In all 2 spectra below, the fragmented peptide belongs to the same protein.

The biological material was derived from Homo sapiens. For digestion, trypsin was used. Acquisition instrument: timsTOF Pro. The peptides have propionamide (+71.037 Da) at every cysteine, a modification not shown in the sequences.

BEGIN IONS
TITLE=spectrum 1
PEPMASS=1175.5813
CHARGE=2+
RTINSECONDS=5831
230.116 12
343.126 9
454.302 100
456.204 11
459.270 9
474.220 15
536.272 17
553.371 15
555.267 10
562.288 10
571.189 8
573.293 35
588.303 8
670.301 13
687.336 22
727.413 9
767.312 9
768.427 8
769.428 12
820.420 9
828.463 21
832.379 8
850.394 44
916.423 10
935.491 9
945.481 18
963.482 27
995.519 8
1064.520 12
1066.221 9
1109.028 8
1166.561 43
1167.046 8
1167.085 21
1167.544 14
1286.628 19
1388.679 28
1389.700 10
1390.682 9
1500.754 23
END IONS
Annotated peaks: 454.30 -> y4 | 553.37 -> y5 | 727.41 -> y6 | 828.46 -> y7 | 1286.63 -> y11 | 1500.75 -> y13 | 995.52 -> y17^2 | 474.22 -> b5 | 573.29 -> b6 | 687.34 -> b7 | 850.39 -> b8 | 963.48 -> b9 | 1064.52 -> b10 | 343.13 -> b4-H2O | 456.20 -> b5-H2O | 555.27 -> b6-H2O | 670.30 -> b7-NH3 | 832.38 -> b8-H2O | 945.48 -> b9-H2O | 1166.56 -> precursor-H2O^2 | 1167.05 -> precursor-NH3^2 | 1167.54 -> precursor-NH3^2 13C
Leading candidate: DSTGLVNYLTDDLN[Deamidated]TCVPLPK
Est. probability: 0.95

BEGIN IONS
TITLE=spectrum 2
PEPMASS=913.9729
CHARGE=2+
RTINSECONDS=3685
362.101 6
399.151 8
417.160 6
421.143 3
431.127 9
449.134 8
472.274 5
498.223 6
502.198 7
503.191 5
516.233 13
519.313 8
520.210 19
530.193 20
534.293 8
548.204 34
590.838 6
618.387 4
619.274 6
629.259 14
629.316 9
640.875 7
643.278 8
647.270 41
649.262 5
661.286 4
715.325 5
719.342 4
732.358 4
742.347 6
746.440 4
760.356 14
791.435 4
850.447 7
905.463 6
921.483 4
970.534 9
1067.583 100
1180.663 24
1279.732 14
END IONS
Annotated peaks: 519.31 -> y5 | 618.39 -> y6 | 746.44 -> y7 | 970.53 -> y9 | 1067.58 -> y10 | 534.29 -> y10^2 | 1180.66 -> y11 | 590.84 -> y11^2 | 1279.73 -> y12 | 362.10 -> b3 | 449.13 -> b4 | 548.20 -> b5 | 647.27 -> b6 | 760.36 -> b7 | 431.13 -> b4-H2O | 530.19 -> b5-H2O | 629.26 -> b6-H2O | 742.35 -> b7-H2O | 520.21 -> a5 | 619.27 -> a6 | 732.36 -> a7 | 905.46 -> precursor-NH3^2 | 417.16 -> internal-DDSV
Leading candidate: MDDSVVIPSHQVSTLAK
Est. probability: 0.99

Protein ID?
Ankyrin-2 (ANK2, Q01484).